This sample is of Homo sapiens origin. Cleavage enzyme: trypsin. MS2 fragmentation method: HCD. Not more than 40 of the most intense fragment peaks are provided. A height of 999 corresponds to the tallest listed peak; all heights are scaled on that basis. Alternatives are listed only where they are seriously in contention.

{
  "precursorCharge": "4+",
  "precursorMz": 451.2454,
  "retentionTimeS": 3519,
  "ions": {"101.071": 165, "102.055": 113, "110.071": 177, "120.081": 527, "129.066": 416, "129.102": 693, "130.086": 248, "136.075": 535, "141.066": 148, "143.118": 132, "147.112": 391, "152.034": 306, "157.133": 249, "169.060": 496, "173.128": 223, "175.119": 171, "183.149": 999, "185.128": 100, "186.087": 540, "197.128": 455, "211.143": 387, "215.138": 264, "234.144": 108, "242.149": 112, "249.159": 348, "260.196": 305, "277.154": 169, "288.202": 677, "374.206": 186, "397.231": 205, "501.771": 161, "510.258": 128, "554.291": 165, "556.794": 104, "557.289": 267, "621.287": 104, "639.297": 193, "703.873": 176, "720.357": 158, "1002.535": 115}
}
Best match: GQPIYIQFSNHKELK, highly likely
Mods: none
Molecular formula: C83H128N22O23
Theoretical neutral mass: 1800.9523 Da
Source protein: Polypyrimidine tract-binding protein 1 (PTBP1, P26599)
Taxon: Homo sapiens
Interpreted peaks: immonium Q = 101.071, immonium E = 102.055, immonium H = 110.071, immonium F = 120.081, y1-H2O = 129.102, y1-NH3 = 130.086, immonium Y = 136.075, y1 = 147.112, b2-NH3 = 169.060, b2 = 186.087, y2 = 260.196, internal PIY = 374.206, y8(2+) = 501.771, y9-H2O(2+) = 556.794, y9-NH3(2+) = 557.289, y11(2+) = 703.873, y8 = 1002.535